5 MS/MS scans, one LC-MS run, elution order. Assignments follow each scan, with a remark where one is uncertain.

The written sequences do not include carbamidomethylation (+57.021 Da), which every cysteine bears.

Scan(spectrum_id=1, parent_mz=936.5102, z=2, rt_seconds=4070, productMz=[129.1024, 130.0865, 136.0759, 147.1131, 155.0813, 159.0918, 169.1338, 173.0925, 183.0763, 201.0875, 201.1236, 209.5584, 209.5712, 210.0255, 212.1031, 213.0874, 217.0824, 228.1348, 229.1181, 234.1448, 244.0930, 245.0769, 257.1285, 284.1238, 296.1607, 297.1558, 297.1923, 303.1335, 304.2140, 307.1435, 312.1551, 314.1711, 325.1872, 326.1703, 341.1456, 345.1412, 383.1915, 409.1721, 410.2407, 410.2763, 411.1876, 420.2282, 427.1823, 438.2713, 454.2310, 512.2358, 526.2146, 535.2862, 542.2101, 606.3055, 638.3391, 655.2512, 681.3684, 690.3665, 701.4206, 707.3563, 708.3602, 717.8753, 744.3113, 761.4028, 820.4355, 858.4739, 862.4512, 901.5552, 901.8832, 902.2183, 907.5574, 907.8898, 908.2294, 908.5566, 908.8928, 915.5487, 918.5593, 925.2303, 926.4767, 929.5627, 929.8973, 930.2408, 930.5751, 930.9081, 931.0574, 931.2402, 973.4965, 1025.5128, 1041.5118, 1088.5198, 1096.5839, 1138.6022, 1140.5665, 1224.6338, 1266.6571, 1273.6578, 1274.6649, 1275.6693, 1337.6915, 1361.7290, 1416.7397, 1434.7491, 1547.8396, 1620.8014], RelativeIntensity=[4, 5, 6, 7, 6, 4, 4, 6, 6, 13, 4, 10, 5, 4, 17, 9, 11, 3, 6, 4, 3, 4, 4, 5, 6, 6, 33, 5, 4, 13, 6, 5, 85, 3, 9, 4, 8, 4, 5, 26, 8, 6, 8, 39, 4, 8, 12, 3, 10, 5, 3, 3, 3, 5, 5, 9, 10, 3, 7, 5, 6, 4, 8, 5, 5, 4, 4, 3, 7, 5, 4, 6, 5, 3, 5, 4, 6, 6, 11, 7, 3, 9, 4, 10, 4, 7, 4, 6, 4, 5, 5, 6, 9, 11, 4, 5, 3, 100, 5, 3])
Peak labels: 129.1024 = y(1)-H2O+, 130.0865 = y(1)-NH3+, 136.0759 = imm Y, 147.1131 = y(1)+, 155.0813 = b(2)+, 212.1031 = b(3)+, 228.1348 = int GGL, 234.1448 = y(2)+, 297.1558 = int PAQ, 297.1923 = a(4)+, 325.1872 = b(4)+, 410.2407 = int IPAQ, 410.2763 = a(5)+, 438.2713 = b(5)+, 690.3665 = y(6)+, 717.8753 = y(13)++, 761.4028 = y(7)+, 862.4512 = y(8)+, 1025.5128 = y(9)+, 1138.6022 = y(10)+, 1266.6571 = y(11)+, 1337.6915 = y(12)+, 1416.7397 = y(13)-H2O+, 1434.7491 = y(13)+, 1547.8396 = y(14)+
Proposed peptide: PGGLIPAQLYTALDDLSK (near certain, 99%)
Precursor error: +1.0 ppm | Precursor neutral mass: 1871.006 Da | Residues the ladder does not order: P1-G2, L13-L16

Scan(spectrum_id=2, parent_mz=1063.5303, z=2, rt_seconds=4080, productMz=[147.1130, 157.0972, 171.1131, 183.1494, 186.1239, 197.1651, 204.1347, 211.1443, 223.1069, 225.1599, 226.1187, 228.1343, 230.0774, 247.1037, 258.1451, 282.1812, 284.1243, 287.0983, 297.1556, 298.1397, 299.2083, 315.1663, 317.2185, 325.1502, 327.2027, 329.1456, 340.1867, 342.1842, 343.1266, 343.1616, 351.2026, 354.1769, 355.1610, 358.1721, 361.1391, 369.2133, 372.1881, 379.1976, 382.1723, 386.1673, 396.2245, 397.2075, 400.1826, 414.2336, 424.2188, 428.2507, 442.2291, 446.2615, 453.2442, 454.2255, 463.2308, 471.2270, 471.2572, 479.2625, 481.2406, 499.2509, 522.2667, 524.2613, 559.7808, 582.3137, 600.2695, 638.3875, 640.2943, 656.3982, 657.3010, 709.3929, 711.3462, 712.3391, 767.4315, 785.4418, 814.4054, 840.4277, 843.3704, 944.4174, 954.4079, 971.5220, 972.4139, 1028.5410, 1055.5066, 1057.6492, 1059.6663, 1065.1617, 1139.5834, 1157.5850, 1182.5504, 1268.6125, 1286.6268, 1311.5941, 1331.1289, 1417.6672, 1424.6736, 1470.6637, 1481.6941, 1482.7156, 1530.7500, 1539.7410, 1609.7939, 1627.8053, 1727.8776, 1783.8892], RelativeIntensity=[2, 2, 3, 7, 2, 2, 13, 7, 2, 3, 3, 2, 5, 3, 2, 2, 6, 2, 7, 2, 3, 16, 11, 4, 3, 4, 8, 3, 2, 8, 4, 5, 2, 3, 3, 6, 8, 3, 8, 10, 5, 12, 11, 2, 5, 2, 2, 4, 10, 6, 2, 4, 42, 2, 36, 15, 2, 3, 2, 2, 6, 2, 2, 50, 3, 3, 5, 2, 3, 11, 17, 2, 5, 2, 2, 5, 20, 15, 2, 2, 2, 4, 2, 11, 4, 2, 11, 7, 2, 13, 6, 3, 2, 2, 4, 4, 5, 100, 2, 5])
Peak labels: 147.1130 = y(1)+, 157.0972 = int GV, 171.1131 = int GI, 183.1494 = int PL-CO, 186.1239 = y(2)-H2O+, 204.1347 = y(2)+, 211.1443 = int PL, 228.1343 = int GIG, 230.0774 = b(3)+, 299.2083 = y(3)-H2O+, 315.1663 = a(4)+, 317.2185 = y(3)+, 325.1502 = b(4)-H2O+, 327.2027 = int GIGV, 340.1867 = int EPL, 342.1842 = int PLM, 343.1616 = b(4)+, 372.1881 = a(5)+, 382.1723 = b(5)-H2O+, 400.1826 = b(5)+, 428.2507 = y(4)-H2O+, 446.2615 = y(4)+, 471.2270 = int PLME, 471.2572 = a(6)+, 481.2406 = b(6)-H2O+, 499.2509 = b(6)+, 600.2695 = int PLMEE, 638.3875 = y(6)-H2O+, 656.3982 = y(6)+, 709.3929 = b(8)+, 767.4315 = y(7)-H2O+, 785.4418 = y(7)+, 814.4054 = y(14)++, 840.4277 = b(9)+, 971.5220 = y(8)+, 1028.5410 = y(9)+, 1139.5834 = y(10)-H2O+, 1157.5850 = y(10)+, 1268.6125 = y(11)-H2O+, 1286.6268 = y(11)+, 1417.6672 = y(12)+, 1470.6637 = b(14)+, 1530.7500 = y(13)+, 1609.7939 = y(14)-H2O+, 1627.8053 = y(14)+, 1783.8892 = y(16)+
Proposed peptide: GN[Deamidated]GIGVPLMEEGWEPLEIGK (near certain, 98%)
Precursor error: +2.8 ppm | Precursor neutral mass: 2125.046 Da | Residues the ladder does not order: G1-G3, P15-L16

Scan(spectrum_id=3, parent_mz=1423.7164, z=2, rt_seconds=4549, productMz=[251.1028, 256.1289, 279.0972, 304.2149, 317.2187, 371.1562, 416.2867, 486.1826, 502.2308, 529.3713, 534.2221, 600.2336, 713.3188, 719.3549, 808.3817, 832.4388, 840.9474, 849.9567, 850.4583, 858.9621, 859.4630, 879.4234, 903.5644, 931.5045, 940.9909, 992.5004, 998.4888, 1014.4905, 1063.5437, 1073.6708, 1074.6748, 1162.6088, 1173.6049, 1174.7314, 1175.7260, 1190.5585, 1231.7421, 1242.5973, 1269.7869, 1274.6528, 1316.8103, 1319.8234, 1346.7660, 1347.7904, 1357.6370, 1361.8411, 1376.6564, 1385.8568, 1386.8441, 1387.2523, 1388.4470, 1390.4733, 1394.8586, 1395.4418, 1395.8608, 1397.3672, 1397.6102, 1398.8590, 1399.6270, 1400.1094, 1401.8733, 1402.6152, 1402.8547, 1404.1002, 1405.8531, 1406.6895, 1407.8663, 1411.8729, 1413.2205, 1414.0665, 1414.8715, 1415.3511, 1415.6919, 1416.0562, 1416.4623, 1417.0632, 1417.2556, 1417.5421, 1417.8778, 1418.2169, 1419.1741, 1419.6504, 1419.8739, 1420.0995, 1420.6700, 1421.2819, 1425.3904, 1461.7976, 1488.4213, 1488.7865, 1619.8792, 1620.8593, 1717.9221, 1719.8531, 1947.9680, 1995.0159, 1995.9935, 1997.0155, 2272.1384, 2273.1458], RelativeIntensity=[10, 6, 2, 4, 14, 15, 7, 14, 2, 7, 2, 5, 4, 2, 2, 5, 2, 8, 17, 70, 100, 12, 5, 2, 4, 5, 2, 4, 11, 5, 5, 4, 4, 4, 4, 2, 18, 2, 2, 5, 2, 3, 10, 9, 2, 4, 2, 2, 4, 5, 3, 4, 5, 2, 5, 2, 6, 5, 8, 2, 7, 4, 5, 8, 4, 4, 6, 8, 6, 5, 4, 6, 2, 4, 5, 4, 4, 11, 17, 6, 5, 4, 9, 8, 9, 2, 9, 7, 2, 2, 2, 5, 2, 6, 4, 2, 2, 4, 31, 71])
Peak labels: 808.3817 = y(7)+, 879.4234 = y(8)+, 992.5004 = y(9)+, 1014.4905 = b(9)+, 1063.5437 = y(10)+, 1162.6088 = y(11)+, 1719.8531 = y(16)+, 1947.9680 = y(18)+
Proposed peptide: VNSWLN[Deamidated]ALDINSENLVAIADDQGFVK (toss-up, 40%); or VN[Deamidated]SWLNALDINSENLVAIADDQGFVK (long shot, 30%)
Precursor neutral mass: 2845.418 Da

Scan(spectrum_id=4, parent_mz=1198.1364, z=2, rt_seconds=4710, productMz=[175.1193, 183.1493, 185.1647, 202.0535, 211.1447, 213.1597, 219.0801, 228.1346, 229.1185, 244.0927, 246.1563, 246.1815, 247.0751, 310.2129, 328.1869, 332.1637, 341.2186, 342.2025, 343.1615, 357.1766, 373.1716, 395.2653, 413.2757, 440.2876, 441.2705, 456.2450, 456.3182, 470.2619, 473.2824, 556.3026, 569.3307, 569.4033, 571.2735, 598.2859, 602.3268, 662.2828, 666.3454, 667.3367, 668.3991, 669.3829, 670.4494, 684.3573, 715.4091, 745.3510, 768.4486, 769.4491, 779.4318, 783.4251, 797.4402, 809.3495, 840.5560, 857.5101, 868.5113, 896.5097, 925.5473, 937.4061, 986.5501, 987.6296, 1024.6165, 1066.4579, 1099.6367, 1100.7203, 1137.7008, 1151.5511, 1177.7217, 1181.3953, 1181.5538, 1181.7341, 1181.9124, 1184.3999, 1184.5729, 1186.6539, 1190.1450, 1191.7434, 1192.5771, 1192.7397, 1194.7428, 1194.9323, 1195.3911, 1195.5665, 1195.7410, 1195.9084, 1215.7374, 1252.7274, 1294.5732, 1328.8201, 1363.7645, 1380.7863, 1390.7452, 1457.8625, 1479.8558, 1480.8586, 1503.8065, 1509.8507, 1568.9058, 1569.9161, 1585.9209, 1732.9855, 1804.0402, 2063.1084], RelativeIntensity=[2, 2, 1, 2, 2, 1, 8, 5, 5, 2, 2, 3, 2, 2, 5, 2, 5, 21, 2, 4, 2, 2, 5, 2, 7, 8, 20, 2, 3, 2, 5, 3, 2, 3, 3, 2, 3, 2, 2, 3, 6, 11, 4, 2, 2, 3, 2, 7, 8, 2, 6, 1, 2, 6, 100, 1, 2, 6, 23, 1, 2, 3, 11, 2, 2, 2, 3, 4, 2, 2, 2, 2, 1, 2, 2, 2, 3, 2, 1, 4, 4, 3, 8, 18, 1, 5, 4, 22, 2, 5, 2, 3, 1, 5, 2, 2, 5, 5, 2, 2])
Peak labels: 219.0801 = b(2)+, 246.1815 = y(2)+, 332.1637 = b(3)+, 456.3182 = y(4)+, 569.4033 = y(5)+, 598.2859 = b(7)-CH4SO+, 662.2828 = b(7)+, 670.4494 = y(6)+, 745.3510 = b(8)-CH4SO+, 809.3495 = b(8)+, 840.5560 = y(8)+, 937.4061 = b(9)+, 987.6296 = y(9)+, 1066.4579 = b(10)+, 1215.7374 = y(11)+, 1294.5732 = b(12)+, 1328.8201 = y(12)+, 1457.8625 = y(13)+, 1568.9058 = y(14)-NH3+, 1569.9161 = y(14)-NH3+ isotope, 1585.9209 = y(14)+, 1732.9855 = y(15)+, 1804.0402 = y(16)+, 2063.1084 = y(19)+
Proposed peptide: AM[Oxidation]IGSDAFQEIDIFGITLPIVK isolated at M+1 (near certain, 99%)
Precursor neutral mass: 2394.258 Da (M+1 peak) | Residues the ladder does not order: A1-M2, G4-D6, G15-I16, P19-I20, V21-K22

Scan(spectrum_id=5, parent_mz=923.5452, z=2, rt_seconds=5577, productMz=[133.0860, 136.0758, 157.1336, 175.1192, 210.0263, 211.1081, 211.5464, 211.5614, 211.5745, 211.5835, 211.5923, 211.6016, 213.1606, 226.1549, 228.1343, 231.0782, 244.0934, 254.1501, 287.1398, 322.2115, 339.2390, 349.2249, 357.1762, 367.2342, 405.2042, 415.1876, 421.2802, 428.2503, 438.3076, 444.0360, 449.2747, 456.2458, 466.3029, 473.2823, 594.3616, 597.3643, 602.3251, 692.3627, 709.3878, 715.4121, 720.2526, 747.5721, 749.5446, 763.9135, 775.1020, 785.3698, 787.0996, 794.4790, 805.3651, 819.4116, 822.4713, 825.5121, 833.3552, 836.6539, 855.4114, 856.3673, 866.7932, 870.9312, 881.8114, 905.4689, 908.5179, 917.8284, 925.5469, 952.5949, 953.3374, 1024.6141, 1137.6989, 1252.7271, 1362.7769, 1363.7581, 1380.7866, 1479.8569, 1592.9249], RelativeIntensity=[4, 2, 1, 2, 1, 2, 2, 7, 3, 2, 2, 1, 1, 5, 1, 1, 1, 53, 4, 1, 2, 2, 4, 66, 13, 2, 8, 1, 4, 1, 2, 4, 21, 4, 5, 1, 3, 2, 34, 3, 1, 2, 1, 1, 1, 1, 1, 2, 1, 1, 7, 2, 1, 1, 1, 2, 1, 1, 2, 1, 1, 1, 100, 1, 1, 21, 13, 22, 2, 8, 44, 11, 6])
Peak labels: 175.1192 = y(1)+, 213.1606 = int LV, 226.1549 = a(2)+, 228.1343 = int NL, 244.0934 = int QD, 254.1501 = b(2)+, 339.2390 = a(3)+, 349.2249 = b(3)-H2O+, 357.1762 = int QDL, 367.2342 = b(3)+, 438.3076 = a(4)+, 449.2747 = b(4)-NH3+, 456.2458 = int LVQD, 466.3029 = b(4)+, 473.2823 = y(4)+, 594.3616 = b(5)+, 602.3251 = y(5)+, 692.3627 = b(6)-NH3+, 709.3878 = b(6)+, 715.4121 = y(6)+, 794.4790 = a(7)+, 822.4713 = b(7)+, 908.5179 = y(8)-NH3+, 925.5469 = y(8)+, 1024.6141 = y(9)+, 1137.6989 = y(10)+, 1252.7271 = y(11)+, 1362.7769 = y(12)-H2O+, 1363.7581 = y(12)-NH3+, 1380.7866 = y(12)+, 1479.8569 = y(13)+, 1592.9249 = y(14)+
Proposed peptide: [Delta:H(2)C(2)]-INLVQDLVPILEQVAR (very likely, 85%)
Precursor error: +1.9 ppm | Precursor neutral mass: 1845.076 Da | Residues the ladder does not order: I1-N2, P9-I10, Q13-A15

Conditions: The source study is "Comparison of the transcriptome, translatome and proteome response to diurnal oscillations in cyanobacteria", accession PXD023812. The sample material stems from Synechocystis sp. PCC 6803 substr. GT-I. Sample details: strain: PCC 6803 substrain GT-I; material: cells; medium: BG-11; setting: turbidostat photobioreactor, artificial day-night light regime, 7% CO2. The peptides result from digestion with trypsin. Peptides were fragmented with HCD and the spectra were recorded on Q Exactive HF.